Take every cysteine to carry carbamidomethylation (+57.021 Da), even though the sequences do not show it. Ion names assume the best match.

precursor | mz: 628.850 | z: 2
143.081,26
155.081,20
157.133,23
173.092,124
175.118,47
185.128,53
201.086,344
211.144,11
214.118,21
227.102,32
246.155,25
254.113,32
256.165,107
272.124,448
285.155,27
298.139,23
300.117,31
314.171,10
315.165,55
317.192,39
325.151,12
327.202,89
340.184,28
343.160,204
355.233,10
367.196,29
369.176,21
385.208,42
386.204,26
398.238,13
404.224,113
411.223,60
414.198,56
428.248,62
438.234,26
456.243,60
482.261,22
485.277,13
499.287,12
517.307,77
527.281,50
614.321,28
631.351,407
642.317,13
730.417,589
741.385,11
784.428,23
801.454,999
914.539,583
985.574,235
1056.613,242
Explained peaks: 175.118 is y1, 246.155 is y2, 317.192 is y3, 404.224 is y4, 517.307 is y5, 631.351 is y6, 730.417 is y7, 801.454 is y8, 914.539 is y9, 985.574 is y10, 1056.613 is y11, 201.086 is b2, 272.124 is b3, 343.160 is b4, 456.243 is b5, 527.281 is b6, 614.321 is y6-NH3, 784.428 is y8-NH3, 254.113 is b3-H2O, 325.151 is b4-H2O, 438.234 is b5-H2O, 173.092 is a2, 315.165 is a4, 428.248 is a5, 499.287 is a6, 143.081 is internal-AA, 157.133 is internal-AL-CO, 185.128 is internal-AL, 214.118 is internal-VN, 256.165 is internal-AAL, 285.155 is internal-AVN, 327.202 is internal-VNI, 355.233 is internal-ALAV, 385.208 is internal-Q[Deamidated]AAL, 386.204 is internal-NISA, 398.238 is internal-LAVN
Interpretation: AQ[Deamidated]AALAVNISAAR (prob. 0.99)
Modified residues: deamidation on Q2
Theoretical neutral mass: 1255.6884 Da
Explained intensity: 93%
Bonds covered: 11 of 12
From protein: T-complex protein 1 subunit zeta (CCT6A, P40227)
Residues: 16-28
Taxon: Homo sapiens
Neutral mass: 1255.685 Da

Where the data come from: Source species: Homo sapiens. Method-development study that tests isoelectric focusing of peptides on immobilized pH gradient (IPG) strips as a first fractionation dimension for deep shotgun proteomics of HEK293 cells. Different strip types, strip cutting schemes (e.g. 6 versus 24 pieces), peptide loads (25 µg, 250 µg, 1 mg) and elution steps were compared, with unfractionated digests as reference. The protein sample was treated with trypsin for digestion. Tandem mass spectra were obtained by HCD.